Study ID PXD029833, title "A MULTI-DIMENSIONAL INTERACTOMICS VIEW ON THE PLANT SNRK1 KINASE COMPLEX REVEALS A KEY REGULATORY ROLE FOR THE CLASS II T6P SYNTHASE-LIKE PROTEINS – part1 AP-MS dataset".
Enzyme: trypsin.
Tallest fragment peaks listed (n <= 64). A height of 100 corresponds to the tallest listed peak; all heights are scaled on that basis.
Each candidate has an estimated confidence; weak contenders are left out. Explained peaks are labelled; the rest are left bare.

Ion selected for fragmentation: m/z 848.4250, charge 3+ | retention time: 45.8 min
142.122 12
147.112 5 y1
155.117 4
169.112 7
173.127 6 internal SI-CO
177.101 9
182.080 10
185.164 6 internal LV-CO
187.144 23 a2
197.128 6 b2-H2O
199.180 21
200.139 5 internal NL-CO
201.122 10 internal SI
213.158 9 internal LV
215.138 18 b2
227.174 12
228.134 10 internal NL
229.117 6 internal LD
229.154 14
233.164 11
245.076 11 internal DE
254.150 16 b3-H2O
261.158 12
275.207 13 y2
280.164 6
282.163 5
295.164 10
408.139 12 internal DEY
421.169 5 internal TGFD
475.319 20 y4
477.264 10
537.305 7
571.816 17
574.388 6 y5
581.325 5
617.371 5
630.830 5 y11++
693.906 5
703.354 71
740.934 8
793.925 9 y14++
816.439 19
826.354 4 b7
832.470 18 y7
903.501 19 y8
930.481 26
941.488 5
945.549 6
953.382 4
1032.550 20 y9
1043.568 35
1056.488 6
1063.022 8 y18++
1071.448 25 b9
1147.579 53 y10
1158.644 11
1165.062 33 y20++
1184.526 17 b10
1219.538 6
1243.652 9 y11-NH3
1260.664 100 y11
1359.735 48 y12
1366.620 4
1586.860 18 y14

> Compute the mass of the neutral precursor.
2542.253 Da, where the mass equals 3 times (m/z − 1.00728).

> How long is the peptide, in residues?
22 amino acid residues.

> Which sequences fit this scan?
ITGFDEYMNLVLDEAEEVSIKK
P(correct): 0.99
Competing matches: none in contention
Likely co-fragmented peptide: ILPVGIHISQLQSILNLPETQTK, 3+, precursor 848.16. Ions: b2 227.174, y4 477.264, y6 703.354, y7 816.439, y8 930.481, y9 1043.568